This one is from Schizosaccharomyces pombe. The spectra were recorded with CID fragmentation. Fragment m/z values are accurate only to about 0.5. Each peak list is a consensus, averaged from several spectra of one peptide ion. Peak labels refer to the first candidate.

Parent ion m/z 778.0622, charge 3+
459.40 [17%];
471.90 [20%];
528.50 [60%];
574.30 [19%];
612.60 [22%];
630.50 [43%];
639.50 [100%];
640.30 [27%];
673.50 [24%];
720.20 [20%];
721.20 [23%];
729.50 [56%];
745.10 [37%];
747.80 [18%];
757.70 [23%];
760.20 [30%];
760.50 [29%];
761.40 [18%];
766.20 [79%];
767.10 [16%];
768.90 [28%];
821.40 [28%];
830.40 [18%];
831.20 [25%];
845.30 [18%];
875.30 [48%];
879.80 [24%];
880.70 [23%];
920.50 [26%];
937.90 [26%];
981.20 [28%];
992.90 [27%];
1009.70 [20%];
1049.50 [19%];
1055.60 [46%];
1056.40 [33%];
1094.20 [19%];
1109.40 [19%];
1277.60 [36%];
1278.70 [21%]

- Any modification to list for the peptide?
  No modification to report.

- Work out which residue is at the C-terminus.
  K (lysine).

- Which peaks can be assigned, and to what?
  y13++ at 639.50 | b10++ at 528.50 | b14++ at 729.50 | y9 at 875.30 | b10 at 1055.60 | y13-H2O++ at 630.50 | y13 at 1277.60 | b10 iso1 at 1056.40 | b16-H2O++ at 821.40 | y20++ or b19++ at 981.20 | b18++ at 937.90 | b17++ at 879.80 | y7 or b20+++ at 673.50 | b12++ at 612.60 | y13 iso1 at 1278.70 | b9++ at 471.90 | b20++ at 1009.70 | y11 at 1109.40 | y6 at 574.30 | b16++ at 830.40 | b8 at 845.30 | y5 at 459.40

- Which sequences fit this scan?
  HPHPAASFPLPASFTTVDSGPAK
Confidence: 99%
Next best: none found

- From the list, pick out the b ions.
  b8, b9, b10, b12, b14, b16, b17, b18 and b20.

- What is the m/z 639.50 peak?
  The ion observed at m/z 639.50 is y13++. It represents the last 13 residues (PASFTTVDSGPAK), charge 2+.

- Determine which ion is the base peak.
  Identity of m/z 639.50: y13++ - the last 13 residues (PASFTTVDSGPAK), charge 2+.